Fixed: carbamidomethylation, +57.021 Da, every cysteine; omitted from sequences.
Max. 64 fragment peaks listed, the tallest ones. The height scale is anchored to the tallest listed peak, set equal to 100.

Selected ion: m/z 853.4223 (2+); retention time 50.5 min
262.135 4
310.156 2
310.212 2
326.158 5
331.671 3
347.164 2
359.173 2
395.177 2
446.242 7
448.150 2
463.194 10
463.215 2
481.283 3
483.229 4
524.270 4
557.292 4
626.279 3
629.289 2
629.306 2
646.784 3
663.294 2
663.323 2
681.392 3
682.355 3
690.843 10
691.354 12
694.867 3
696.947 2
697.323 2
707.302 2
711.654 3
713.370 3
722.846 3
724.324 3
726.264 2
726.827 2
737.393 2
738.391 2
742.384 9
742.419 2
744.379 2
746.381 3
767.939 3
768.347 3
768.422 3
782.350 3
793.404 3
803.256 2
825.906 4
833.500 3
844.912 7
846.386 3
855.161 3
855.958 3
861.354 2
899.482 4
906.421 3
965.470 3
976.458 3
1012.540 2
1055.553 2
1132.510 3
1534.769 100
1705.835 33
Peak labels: 262.135 y2, 629.289 y5, 742.384 y6, 690.843 y13^2+, 1534.769 y15, 463.194 b6-17, 844.912 prec-17^2+
Hits:
* GNPGPGGWGAILFYGDK, 90%
Molecular formula: C80H112N20O22; Theoretical neutral mass: 1704.8260 Da; Error: +2.4 ppm; Explained intensity: 42%; Cleavages seen: 5 of 16; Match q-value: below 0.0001; Source protein: Ribonuclease H (rnhA, B8H4W7); Stretches of unproven order: G1-N2, P3-G4, P5-I11, F13-G15, D16-K17

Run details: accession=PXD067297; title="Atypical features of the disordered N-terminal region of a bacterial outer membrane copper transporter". The sample under study is from Caulobacter vibrioides NA1000. Sample conditions: strain: NA1000; medium: PYE. Cleaved with trypsin. MS/MS acquired on timsTOF Pro.